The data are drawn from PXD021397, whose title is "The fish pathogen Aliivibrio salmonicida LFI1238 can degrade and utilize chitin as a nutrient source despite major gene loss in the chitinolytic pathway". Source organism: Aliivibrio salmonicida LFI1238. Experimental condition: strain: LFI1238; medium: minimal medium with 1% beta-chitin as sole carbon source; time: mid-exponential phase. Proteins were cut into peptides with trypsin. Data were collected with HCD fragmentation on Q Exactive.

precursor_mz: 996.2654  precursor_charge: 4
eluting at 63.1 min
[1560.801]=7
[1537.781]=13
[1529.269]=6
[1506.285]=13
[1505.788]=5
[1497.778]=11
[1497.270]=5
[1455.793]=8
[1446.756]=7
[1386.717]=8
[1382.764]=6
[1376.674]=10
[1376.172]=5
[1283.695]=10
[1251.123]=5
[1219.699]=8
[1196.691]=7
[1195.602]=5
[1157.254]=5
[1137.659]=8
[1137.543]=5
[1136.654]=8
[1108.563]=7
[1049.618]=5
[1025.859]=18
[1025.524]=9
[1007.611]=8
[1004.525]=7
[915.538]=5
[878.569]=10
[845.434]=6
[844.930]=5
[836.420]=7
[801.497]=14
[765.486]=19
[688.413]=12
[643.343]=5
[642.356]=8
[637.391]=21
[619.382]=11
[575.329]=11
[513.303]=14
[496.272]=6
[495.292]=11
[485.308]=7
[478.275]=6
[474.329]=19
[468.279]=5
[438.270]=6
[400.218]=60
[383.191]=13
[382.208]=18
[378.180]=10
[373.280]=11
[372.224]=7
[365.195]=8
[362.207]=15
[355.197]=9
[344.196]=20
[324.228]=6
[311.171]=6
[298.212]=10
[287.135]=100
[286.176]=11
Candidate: NTALLFTFPLINHLINNNQDQNYM[+15.9949]EEIKYTLLK 99%
Modified residues: oxidation on M24
Monoisotopic mass: 3981.0346 Da
Error: -0.5 ppm
Backbone bonds with an ion: 17 of 32
Precursor neutral mass: 3981.032 Da
Marked peaks: 373.280 is y(3) | 474.329 is y(4) | 637.391 is y(5) | 765.486 is y(6) | 878.569 is y(7) | 1007.611 is y(8) | 1136.654 is y(9) | 1283.695 is y(10) | 1446.756 is y(11) | 1560.801 is y(12) | 844.930 is y(13)^2+ | 1137.543 is y(18)^2+ | 1376.172 is y(22)^2+ | 1537.781 is y(25)^2+ | 1025.524 is y(25)^3+ | 1157.254 is y(28)^3+ | 287.135 is b(3) | 400.218 is b(4) | 513.303 is b(5) | 619.382 is y(5)-18 | 1219.699 is y(10)-64 | 1382.764 is y(11)-64 | 836.420 is y(13)-17^2+ | 1505.788 is y(25)-64^2+ | 1529.269 is y(25)-17^2+ | 382.208 is b(4)-18 | 383.191 is b(4)-17 | 495.292 is b(5)-18 | 496.272 is b(5)-17 | 643.343 is b(6)-17 | 372.224 is a(4) | 485.308 is a(5) | 286.176 is int TAL | 298.212 is int ALL | 324.228 is int PLI | 344.196 is int LFT-18 | 362.207 is int LFT | 365.195 is int INH | 438.270 is int PLIN | 478.275 is int LINH | 575.329 is int PLINH | 688.413 is int PLINHL | 845.434 is y(13)^2+ M+1 | 1025.859 is y(25)^3+ M+1 | 1137.659 is y(9) M+1 | 1376.674 is y(22)^2+ M+1 | 1506.285 is y(25)-64^2+ M+1